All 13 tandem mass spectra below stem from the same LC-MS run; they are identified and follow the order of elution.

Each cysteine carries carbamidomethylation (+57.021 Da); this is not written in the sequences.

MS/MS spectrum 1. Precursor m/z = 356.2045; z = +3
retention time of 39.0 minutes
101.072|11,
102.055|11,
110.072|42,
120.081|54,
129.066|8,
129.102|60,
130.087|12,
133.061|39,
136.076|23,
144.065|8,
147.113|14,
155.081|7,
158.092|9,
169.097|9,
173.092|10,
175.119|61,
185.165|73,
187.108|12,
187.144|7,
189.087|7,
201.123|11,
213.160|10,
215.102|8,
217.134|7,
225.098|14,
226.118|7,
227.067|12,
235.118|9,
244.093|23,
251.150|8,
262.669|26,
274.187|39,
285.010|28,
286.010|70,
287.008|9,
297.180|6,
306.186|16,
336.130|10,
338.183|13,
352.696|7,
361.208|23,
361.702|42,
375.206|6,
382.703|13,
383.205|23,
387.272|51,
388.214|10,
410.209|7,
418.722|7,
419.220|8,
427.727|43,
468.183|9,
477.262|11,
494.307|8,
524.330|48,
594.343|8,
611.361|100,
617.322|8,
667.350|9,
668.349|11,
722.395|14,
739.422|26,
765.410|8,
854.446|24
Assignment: LVDQSHIVR - almost certain
Modifications: none; Error: -1.3 ppm; Precursor neutral mass: 1065.592 Da
Assigned peaks: 101.072 [imm. Q] | 110.072 [imm. H] | 158.092 [y1-NH3] | 175.119 [y1] | 185.165 [a2] | 187.108 [int VD-CO] | 213.160 [b2] | 215.102 [int VD] | 225.098 [int SH] | 244.093 [int DQ] | 251.150 [int HI] | 262.669 [y4²⁺] | 274.187 [y2] | 297.180 [y5-H2O²⁺] | 306.186 [y5²⁺] | 338.183 [int SHI] | 361.208 [y6-H2O²⁺] | 361.702 [y6-NH3²⁺] | 387.272 [y3] | 418.722 [y7-H2O²⁺] | 427.727 [y7²⁺] | 468.183 [int DQSH] | 477.262 [y8²⁺] | 524.330 [y4] | 611.361 [y5] | 722.395 [y6-NH3] | 739.422 [y6] | 854.446 [y7]

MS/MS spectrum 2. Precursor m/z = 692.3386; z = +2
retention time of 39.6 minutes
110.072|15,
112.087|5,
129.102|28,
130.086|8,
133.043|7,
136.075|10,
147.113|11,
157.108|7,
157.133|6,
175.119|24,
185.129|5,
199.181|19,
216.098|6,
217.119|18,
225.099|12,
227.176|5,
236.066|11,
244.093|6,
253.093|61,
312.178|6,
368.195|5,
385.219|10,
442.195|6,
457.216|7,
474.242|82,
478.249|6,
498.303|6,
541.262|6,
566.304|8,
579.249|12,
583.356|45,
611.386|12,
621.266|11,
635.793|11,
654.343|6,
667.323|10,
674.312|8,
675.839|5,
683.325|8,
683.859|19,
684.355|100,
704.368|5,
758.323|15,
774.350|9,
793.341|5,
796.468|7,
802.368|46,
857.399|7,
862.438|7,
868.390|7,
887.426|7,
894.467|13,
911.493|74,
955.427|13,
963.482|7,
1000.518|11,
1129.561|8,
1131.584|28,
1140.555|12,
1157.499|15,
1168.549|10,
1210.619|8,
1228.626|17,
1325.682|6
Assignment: DHPSEQVITTEK - highly likely
Modifications: none; Error: -3.7 ppm; Precursor neutral mass: 1382.663 Da
Assigned peaks: 110.072 [imm. H] | 129.102 [y1-H2O] | 130.086 [y1-NH3] | 147.113 [y1] | 225.099 [a2] | 253.093 [b2] | 478.249 [y4] | 566.304 [y10²⁺] | 683.325 [precursor-H2O²⁺] | 793.341 [b7] | 1131.584 [y10]
Probable co-eluting peptide: RVEIIANDQGNR (2+), giving 175.119 [y1] | 385.219 [b3] | 474.242 [y4] | 498.303 [b4] | 611.386 [b5] | 774.350 [y7] | 796.468 [b7] | 887.426 [y8] | 911.493 [b8] | 1000.518 [y9] | 1129.561 [y10] | 1210.619 [b11] | 1228.626 [y11]

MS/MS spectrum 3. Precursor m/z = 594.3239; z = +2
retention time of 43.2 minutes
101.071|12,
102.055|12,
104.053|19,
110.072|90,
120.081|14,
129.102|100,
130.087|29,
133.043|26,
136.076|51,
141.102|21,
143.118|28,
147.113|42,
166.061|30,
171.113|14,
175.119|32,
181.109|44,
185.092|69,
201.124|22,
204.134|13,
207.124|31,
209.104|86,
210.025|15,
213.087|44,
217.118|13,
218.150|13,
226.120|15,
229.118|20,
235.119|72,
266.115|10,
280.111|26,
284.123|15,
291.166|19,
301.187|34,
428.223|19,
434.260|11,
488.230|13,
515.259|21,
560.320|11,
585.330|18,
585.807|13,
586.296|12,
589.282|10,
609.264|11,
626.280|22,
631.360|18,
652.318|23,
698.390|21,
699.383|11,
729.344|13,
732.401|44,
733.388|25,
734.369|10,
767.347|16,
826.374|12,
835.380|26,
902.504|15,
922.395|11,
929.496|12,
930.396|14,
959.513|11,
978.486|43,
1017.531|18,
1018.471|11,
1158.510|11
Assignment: GLDGLTAEQKR - highly likely
Modifications: none; Error: +2.2 ppm; Precursor neutral mass: 1186.633 Da
Assigned peaks: 101.071 [imm. Q] | 102.055 [imm. E] | 143.118 [a2] | 171.113 [b2] | 175.119 [y1] | 560.320 [y4] | 585.807 [precursor-NH3²⁺] | 631.360 [y5] | 732.401 [y6] | 902.504 [y8] | 1017.531 [y9]
Probable co-eluting peptide: DPAGMPHPDGNKDLYDHSHGSK (4+), giving 147.113 [y1] | 213.087 [b2] | 284.123 [b3] | 291.166 [y3] | 428.223 [y4] | 515.259 [y5] | 652.318 [y6] | 767.347 [y7]

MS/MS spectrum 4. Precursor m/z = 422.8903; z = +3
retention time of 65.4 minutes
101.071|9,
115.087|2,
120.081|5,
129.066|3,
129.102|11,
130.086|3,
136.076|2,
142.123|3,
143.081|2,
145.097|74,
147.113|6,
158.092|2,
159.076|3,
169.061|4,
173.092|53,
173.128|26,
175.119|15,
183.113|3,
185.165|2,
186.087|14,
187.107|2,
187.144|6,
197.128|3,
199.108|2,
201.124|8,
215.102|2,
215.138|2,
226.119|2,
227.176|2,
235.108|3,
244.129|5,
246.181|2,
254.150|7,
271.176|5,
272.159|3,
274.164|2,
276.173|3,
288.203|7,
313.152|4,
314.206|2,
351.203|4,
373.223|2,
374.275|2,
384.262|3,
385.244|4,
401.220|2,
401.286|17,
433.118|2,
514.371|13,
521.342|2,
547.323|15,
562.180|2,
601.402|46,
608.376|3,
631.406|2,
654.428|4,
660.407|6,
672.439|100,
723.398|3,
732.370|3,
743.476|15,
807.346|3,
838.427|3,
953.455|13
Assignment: ITVDDDSFKVK - highly likely
Modifications: none; Error: -1.0 ppm; Precursor neutral mass: 1265.649 Da
Assigned peaks: 120.081 [imm. F] | 129.102 [y1-H2O] | 130.086 [y1-NH3] | 147.113 [y1] | 187.144 [a2] | 197.128 [b2-H2O] | 215.138 [b2] | 246.181 [y2] | 314.206 [b3] | 374.275 [y3] | 521.342 [y4] | 608.376 [y5] | 723.398 [y6] | 838.427 [y7] | 953.455 [y8]

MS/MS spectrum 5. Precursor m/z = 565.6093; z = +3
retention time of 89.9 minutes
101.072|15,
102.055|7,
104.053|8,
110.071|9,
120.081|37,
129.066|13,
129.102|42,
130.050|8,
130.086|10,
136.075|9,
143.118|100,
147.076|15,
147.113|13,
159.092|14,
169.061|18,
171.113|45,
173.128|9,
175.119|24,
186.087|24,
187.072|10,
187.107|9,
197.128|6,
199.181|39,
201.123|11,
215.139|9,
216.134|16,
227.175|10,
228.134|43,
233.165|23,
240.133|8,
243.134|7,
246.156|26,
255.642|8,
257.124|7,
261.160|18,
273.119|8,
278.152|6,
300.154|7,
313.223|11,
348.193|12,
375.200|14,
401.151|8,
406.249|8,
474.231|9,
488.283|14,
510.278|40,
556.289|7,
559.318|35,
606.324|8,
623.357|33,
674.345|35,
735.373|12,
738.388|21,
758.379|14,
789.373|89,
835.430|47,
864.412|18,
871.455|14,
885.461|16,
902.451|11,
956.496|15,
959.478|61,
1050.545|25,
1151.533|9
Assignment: ILEGMTWEEAEKMK - highly likely
Modifications: none; Error: +0.3 ppm; Precursor neutral mass: 1693.806 Da
Assigned peaks: 102.055 [imm. E] | 104.053 [imm. M] | 129.102 [y1-H2O] | 130.086 [y1-NH3] | 147.113 [y1] | 159.092 [imm. W] | 199.181 [a2] | 227.175 [b2] | 278.152 [y2] | 406.249 [y3] | 606.324 [y5] | 735.373 [y6] | 864.412 [y7] | 1151.533 [y9]
Probable co-eluting peptide: AGQQGLSVAFDLPTHR (3+), giving 129.066 [b2] | 175.119 [y1] | 257.124 [b3] | 510.278 [y4] | 623.357 [y5] | 738.388 [y6] | 885.461 [y7] | 956.496 [y8]

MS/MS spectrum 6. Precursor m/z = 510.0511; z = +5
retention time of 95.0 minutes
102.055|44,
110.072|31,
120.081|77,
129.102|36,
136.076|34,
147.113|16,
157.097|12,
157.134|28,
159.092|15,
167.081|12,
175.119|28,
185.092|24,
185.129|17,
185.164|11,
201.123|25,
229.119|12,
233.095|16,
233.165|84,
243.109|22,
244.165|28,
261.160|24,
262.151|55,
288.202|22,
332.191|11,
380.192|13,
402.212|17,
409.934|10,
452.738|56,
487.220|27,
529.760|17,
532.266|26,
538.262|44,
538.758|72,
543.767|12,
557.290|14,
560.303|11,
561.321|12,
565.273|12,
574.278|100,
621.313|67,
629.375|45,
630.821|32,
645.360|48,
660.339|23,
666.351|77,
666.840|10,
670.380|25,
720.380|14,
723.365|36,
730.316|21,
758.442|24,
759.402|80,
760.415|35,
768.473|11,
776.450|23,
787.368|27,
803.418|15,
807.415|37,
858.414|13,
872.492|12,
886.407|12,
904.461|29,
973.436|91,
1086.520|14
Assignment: SGVSHYGVADLEALAGDTHKFESR - almost certain
Modifications: none; Error: -0.2 ppm; Precursor neutral mass: 2545.219 Da
Assigned peaks: 102.055 [imm. E] | 110.072 [imm. H] | 120.081 [imm. F] | 129.102 [int GV-CO] | 136.076 [imm. Y] | 157.097 [int GV] | 157.134 [int AL-CO] | 175.119 [y1] | 185.129 [int AL] | 201.123 [int DL-CO] | 229.119 [int DL] | 262.151 [y2] | 402.212 [y6²⁺] | 452.738 [y7²⁺] | 487.220 [b10²⁺] | 529.760 [y9-H2O²⁺] | 538.262 [y4] | 538.758 [y9²⁺] | 543.767 [b11²⁺] | 565.273 [y10-H2O²⁺] | 574.278 [y10²⁺] | 630.821 [y11²⁺] | 666.351 [y5] | 787.368 [b8] | 803.418 [y6] | 858.414 [b9] | 904.461 [y7] | 973.436 [b10] | 1086.520 [b11]

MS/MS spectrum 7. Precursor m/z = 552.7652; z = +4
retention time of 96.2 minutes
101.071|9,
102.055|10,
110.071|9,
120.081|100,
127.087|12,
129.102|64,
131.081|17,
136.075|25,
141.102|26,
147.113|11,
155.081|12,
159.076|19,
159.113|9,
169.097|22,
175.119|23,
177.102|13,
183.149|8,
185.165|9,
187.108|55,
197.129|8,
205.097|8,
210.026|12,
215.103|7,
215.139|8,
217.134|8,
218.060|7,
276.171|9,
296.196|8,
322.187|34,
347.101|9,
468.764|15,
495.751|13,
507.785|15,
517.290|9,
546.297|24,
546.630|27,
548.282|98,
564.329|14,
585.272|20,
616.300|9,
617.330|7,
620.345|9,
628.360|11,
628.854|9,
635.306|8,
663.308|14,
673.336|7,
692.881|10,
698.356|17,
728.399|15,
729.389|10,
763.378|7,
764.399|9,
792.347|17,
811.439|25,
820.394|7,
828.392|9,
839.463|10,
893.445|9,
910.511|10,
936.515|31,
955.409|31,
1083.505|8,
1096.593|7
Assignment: TGFGPFKNEFKYEDPEFR - highly likely
Modifications: none; Error: -0.3 ppm; Precursor neutral mass: 2207.032 Da
Assigned peaks: 102.055 [imm. E] | 120.081 [imm. F] | 131.081 [a2] | 136.075 [imm. Y] | 159.076 [b2] | 175.119 [y1] | 322.187 [y2] | 548.282 [y4] | 663.308 [y5] | 763.378 [int PFKNEF] | 792.347 [y6] | 955.409 [y7] | 1083.505 [y8]
Probable co-eluting peptide: DVGCEWVILGHSER (3+), giving 215.103 [b2] | 585.272 [y5] | 698.356 [y6] | 811.439 [y7] | 910.511 [y8] | 1096.593 [y9]

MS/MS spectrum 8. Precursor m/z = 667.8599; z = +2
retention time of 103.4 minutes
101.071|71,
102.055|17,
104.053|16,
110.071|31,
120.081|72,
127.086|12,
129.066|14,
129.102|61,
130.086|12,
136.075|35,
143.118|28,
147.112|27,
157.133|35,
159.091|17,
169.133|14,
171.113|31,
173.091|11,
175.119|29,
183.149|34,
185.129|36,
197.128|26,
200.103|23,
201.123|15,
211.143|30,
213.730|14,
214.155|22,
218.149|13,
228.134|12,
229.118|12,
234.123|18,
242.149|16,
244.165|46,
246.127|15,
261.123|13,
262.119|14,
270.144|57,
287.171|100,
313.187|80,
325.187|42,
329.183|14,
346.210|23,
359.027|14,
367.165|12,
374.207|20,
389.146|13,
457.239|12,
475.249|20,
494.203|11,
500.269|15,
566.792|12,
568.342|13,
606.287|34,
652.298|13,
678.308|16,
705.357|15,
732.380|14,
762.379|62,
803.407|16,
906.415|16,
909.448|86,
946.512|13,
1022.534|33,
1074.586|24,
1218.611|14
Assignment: LAQIFGVMEQAK - almost certain
Modifications: none; Error: -0.9 ppm; Precursor neutral mass: 1333.705 Da
Assigned peaks: 101.071 [imm. Q] | 102.055 [imm. E] | 104.053 [imm. M] | 120.081 [imm. F] | 129.102 [y1-H2O] | 130.086 [y1-NH3] | 147.112 [y1] | 157.133 [a2] | 185.129 [b2] | 201.123 [y2-NH3] | 218.149 [y2] | 313.187 [b3] | 329.183 [y3-NH3] | 346.210 [y3] | 389.146 [int MEQ] | 457.239 [y4-H2O] | 475.249 [y4] | 566.792 [y10-H2O²⁺] | 606.287 [y5] | 705.357 [y6] | 762.379 [y7] | 909.448 [y8] | 1022.534 [y9]

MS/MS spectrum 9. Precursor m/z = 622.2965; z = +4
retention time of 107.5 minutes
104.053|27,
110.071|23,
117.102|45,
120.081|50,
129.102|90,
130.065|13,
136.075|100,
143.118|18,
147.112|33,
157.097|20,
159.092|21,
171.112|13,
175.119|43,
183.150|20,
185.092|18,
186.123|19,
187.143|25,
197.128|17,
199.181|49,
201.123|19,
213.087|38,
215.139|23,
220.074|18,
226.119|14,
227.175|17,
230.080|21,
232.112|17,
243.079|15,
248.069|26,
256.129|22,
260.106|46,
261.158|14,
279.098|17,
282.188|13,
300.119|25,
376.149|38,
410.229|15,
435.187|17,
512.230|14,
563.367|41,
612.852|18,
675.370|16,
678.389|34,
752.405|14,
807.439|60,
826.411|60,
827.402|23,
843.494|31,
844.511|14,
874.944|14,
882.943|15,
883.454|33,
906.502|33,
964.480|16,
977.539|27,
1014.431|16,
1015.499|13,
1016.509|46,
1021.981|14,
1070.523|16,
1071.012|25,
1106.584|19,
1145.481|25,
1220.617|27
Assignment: VCSPDYLGMDKNEAVEDFLKR - almost certain
Modifications: only the fixed ones; Error: -1.9 ppm; Precursor neutral mass: 2485.157 Da
Assigned peaks: 104.053 [imm. M] | 120.081 [imm. F] | 136.075 [imm. Y] | 175.119 [y1] | 232.112 [a2] | 260.106 [b2] | 282.188 [y4²⁺] | 300.119 [int SPD] | 376.149 [int PDY] | 563.367 [y4] | 678.389 [y5] | 807.439 [y6] | 826.411 [y14²⁺] | 882.943 [y15²⁺] | 906.502 [y7] | 964.480 [y16²⁺] | 977.539 [y8] | 1021.981 [y17²⁺] | 1070.523 [y18²⁺] | 1106.584 [y9] | 1220.617 [y10]

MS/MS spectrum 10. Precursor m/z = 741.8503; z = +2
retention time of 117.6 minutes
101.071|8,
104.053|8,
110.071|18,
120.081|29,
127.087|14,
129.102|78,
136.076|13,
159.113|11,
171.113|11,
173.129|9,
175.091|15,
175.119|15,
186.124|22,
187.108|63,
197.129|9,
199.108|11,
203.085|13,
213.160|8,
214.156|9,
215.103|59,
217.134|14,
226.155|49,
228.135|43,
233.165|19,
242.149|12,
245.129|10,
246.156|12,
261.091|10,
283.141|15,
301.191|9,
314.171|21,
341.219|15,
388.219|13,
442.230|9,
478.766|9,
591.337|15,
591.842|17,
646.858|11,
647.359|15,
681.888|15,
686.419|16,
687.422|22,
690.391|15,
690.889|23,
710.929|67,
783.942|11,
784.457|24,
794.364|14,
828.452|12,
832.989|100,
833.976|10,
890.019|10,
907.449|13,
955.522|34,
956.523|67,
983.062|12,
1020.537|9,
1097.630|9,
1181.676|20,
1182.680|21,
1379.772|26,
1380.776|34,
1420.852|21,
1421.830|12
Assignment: AMMELLNFEEQK - highly likely
Modifications: none; Error: -2.3 ppm; Precursor neutral mass: 1481.686 Da
Assigned peaks: 101.071 [imm. Q] | 104.053 [imm. M] | 120.081 [imm. F] | 129.102 [y1-H2O] | 175.091 [a2] | 203.085 [b2] | 794.364 [y6] | 907.449 [y7] | 1020.537 [y8]

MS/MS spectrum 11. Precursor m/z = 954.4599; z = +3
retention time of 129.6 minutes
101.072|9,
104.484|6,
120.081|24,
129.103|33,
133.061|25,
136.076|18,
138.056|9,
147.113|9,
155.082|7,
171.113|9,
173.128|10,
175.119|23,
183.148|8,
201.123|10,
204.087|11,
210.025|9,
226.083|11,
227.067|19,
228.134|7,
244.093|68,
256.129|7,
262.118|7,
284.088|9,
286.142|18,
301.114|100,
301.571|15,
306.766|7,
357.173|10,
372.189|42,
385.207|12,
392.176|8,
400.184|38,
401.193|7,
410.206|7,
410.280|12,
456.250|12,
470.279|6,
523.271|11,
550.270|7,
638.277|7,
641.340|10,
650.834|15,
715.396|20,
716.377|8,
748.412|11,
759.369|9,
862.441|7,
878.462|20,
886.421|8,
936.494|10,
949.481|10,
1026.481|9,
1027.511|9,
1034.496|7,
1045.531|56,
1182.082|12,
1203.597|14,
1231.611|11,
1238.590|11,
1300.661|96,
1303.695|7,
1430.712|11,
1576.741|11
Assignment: DQGVVGIDLAGMEFEPGTPAEECAIKK - highly likely
Modifications: only the fixed ones; Error: -1.5 ppm; Precursor neutral mass: 2860.358 Da
Assigned peaks: 101.072 [imm. Q] | 120.081 [imm. F] | 129.103 [y1-H2O] | 147.113 [y1] | 155.082 [int PG] | 171.113 [int GI] | 226.083 [b2-H2O] | 227.067 [b2-NH3] | 244.093 [b2] | 256.129 [int PGT] | 284.088 [b3-NH3] | 286.142 [int GID] | 301.114 [b3] | 372.189 [a4] | 385.207 [int VGID] | 400.184 [b4] | 523.271 [y9²⁺] | 650.834 [y12²⁺] | 748.412 [y6] | 1027.511 [y9-H2O] | 1045.531 [y9] | 1182.082 [y22²⁺] | 1203.597 [y11] | 1231.611 [y23²⁺] | 1300.661 [y12] | 1576.741 [y14]

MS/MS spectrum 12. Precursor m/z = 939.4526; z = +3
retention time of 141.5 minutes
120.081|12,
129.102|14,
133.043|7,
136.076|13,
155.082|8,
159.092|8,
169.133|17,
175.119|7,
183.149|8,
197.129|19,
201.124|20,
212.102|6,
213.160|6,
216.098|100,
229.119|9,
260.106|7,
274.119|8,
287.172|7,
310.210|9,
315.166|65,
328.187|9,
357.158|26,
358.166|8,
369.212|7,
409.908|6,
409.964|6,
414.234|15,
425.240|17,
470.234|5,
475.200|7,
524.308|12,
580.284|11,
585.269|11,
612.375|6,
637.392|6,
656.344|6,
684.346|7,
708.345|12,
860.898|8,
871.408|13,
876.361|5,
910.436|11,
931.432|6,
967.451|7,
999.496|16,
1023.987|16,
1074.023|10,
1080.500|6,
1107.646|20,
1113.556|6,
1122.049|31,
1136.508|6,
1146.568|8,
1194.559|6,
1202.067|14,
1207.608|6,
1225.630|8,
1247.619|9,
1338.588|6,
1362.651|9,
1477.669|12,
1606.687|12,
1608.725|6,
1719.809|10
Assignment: TNVVCPVIDVIEDDTFKYQYGNAR - almost certain
Modifications: only the fixed ones; Error: -4.5 ppm; Precursor neutral mass: 2815.336 Da
Assigned peaks: 120.081 [imm. F] | 133.043 [imm. C(cam)] | 136.076 [imm. Y] | 169.133 [int PV-CO] | 175.119 [y1] | 197.129 [int PV] | 201.124 [int ID-CO] | 213.160 [int VI] | 216.098 [b2] | 229.119 [int ID] | 260.106 [int VC] | 287.172 [a3] | 310.210 [int PVI] | 315.166 [b3] | 328.187 [int VID] | 357.158 [int VCP] | 414.234 [b4] | 425.240 [int PVID] | 524.308 [int PVIDV] | 580.284 [y5] | 637.392 [int PVIDVI] | 708.345 [y6] | 871.408 [y7] | 967.451 [y16²⁺] | 999.496 [y8] | 1023.987 [y17²⁺] | 1122.049 [y19²⁺] | 1146.568 [y9] | 1202.067 [y20²⁺] | 1247.619 [y10] | 1362.651 [y11] | 1477.669 [y12] | 1719.809 [y14]

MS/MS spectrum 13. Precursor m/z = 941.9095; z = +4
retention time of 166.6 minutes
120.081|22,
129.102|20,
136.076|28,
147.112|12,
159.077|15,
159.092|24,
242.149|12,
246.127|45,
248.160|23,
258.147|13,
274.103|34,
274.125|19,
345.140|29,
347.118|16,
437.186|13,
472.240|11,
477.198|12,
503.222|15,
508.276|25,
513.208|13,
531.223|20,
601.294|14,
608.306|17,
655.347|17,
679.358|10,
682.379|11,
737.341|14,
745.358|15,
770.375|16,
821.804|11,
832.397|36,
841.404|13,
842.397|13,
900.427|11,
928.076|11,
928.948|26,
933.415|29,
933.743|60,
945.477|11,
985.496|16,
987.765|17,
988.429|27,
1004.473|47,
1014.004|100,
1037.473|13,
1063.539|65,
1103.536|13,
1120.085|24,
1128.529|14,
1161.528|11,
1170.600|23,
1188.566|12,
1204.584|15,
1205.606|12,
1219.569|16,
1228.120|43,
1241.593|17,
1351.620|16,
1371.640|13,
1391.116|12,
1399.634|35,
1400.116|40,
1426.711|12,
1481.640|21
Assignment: TGDAWCIYPTYDFTHCLCDSIENISHSLCTK - almost certain
Modifications: only the fixed ones; Error: +1.0 ppm; Precursor neutral mass: 3763.609 Da
Assigned peaks: 120.081 [imm. F] | 129.102 [y1-H2O] | 136.076 [imm. Y] | 147.112 [y1] | 159.077 [b2] | 159.092 [imm. W] | 248.160 [y2] | 274.103 [b3] | 345.140 [b4] | 437.186 [int CIY] | 477.198 [int PTYD] | 503.222 [a5] | 513.208 [b5-H2O] | 531.223 [b5] | 608.306 [y5] | 745.358 [y6] | 832.397 [y7] | 933.415 [y23³⁺] | 933.743 [y23³⁺ 13C] | 945.477 [y8] | 987.765 [y24³⁺] | 1037.473 [y17²⁺] | 1161.528 [y19²⁺] | 1188.566 [y10] | 1371.640 [y12-NH3] | 1391.116 [y23-NH3²⁺]

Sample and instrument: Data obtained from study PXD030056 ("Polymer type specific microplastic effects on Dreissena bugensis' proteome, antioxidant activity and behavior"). The sample originates from Dreissena rostriformis bugensis. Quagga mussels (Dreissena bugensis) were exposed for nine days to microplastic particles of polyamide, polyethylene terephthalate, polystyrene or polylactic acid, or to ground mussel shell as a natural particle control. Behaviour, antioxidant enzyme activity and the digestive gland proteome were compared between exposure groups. The sample: material: digestive gland. Proteolysis was carried out with trypsin. Run on Q Exactive HF-X.